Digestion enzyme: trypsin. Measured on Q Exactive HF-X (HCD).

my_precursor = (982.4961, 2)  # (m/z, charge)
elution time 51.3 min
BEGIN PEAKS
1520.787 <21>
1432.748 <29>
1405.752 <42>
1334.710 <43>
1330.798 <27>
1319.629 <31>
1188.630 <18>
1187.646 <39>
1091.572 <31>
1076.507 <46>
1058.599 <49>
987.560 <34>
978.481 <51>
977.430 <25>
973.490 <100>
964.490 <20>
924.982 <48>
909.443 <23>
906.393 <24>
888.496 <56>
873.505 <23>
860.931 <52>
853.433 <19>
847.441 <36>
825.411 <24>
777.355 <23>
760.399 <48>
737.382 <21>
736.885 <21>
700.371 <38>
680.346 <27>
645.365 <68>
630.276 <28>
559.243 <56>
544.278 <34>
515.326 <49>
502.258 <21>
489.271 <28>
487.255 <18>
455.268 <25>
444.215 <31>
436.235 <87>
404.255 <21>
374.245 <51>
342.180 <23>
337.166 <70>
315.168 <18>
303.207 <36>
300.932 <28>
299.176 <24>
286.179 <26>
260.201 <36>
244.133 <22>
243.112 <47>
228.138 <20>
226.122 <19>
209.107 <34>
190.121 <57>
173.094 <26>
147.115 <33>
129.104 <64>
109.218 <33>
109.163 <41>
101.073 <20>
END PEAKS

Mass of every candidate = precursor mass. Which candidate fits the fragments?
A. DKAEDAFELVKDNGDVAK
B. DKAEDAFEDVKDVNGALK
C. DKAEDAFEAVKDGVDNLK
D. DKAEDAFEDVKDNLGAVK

C

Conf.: secure
Peak identities:
129.10,y1-H2O
147.12,y1
226.12,b2-H2O
228.14,int. NL
244.13,b2
260.20,y2
315.17,b3
374.25,y3
444.22,b4
489.27,y4
559.24,b5
630.28,b6
645.37,y6
760.40,y7
777.36,b7
825.41,y15++
860.93,y16++
888.50,y8
906.39,b8
909.44,b17++
924.98,y17++
973.49,prec-H2O++
977.43,b9
987.56,y9
1058.60,y10
1076.51,b10
1187.65,y11
1319.63,b12
1334.71,y12
1405.75,y13
1520.79,y14